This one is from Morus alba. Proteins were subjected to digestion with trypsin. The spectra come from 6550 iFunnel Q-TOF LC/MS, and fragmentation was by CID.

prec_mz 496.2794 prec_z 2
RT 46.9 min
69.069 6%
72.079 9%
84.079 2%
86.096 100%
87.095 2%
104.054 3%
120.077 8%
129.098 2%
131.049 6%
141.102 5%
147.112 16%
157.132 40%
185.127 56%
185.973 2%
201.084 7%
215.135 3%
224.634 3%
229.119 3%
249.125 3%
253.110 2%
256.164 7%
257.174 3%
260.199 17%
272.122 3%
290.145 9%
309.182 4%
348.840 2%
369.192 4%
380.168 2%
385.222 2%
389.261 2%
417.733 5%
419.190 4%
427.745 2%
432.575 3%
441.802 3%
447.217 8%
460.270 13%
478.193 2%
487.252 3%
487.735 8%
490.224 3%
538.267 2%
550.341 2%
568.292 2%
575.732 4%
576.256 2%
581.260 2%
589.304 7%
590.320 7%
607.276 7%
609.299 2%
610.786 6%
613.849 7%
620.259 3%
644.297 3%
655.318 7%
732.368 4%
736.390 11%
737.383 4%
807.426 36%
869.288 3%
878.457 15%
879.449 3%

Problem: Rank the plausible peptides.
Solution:
#1 IAAFEAEIK (prob. 98%)

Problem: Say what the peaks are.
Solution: 84.08 = imm K-NH3; 86.10 = imm L/I; 147.11 = y1; 157.13 = a2; 185.13 = b2; 201.08 = internal EA; 256.16 = b3; 260.20 = y2; 385.22 = b4-H2O; 419.19 = internal AAFE; 460.27 = y4; 732.37 = b7; 736.39 = y6; 807.43 = y7; 878.46 = y8

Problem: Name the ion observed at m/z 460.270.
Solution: Ion y4 is the peak at m/z 460.270: the last 4 residues (AEIK), charge 1+.

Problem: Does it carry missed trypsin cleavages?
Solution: Zero missed sites.

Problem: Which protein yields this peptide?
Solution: Phenylalanine ammonia-lyase (PAL1, A0A0M4KXK5), residues 625 to 633 (shared; other genes: 2).